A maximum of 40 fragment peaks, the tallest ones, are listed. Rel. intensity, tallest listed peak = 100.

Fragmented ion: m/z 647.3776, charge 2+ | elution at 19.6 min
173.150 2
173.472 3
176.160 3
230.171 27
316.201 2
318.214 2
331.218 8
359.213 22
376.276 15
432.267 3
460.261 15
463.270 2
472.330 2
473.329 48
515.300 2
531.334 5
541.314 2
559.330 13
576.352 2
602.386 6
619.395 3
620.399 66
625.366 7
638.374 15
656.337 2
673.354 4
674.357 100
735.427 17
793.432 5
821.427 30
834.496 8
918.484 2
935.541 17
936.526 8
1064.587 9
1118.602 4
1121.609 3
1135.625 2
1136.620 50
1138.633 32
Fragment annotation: 376.276 (y1 +K[TMT6plex]), 473.329 (y2 +P), 620.399 (y3 +F), 735.427 (y4 +D), 834.496 (y5 +V), 935.541 (y6 +T), 359.213 (b1 +[TMT6plex]-E), 460.261 (b2 +T), 559.330 (b3 +V), 674.357 (b4 +D), 821.427 (b5 +F), 918.484 (b6 +P), 602.386 (y3-H2O), 541.314 (b3-H2O), 331.218 (a1), 432.267 (a2), 531.334 (a3), 793.432 (a5), 638.374 (p-H2O^2), 230.171 (whole tag)
Best hit: [TMT6plex]-ETVDFPK[TMT6plex] (99%)
Modified residues: a TMT 6/10/11-plex tag on the N-terminus and a TMT 6/10/11-plex tag on K7
Chemical formula: C54[13C]8H98N10[15N]2O17
Calculated mass: 1292.7382 Da
Mass error: +1.9 ppm
Matched intensity: 75%
Bonds covered: 6 of 6

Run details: Organism: Chlamydomonas reinhardtii. Conditions of this sample: material: extracellular vesicles from culture medium. Digest: trypsin. Setup: Orbitrap Fusion, HCD.